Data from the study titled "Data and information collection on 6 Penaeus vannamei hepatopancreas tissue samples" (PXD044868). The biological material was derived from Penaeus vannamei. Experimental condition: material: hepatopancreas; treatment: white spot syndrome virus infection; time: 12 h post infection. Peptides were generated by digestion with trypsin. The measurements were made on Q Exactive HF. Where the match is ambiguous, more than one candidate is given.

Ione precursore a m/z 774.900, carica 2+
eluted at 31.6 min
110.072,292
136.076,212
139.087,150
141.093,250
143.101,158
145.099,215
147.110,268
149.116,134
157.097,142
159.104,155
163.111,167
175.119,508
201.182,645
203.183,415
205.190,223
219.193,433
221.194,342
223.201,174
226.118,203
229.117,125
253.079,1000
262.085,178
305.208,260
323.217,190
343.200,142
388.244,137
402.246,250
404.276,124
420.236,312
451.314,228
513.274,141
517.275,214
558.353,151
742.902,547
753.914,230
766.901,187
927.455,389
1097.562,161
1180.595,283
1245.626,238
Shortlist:
#1 [+304.2054]-M[+15.9949]GLPTPDDNLR (moderate)
Fragment ions:
* 742.902 = precursor-64(2+)
* 175.119 = y1
* 927.455 = y8
* 402.246 = y3
* 517.275 = y4
* 1097.562 = y10
* 558.353 = b3-64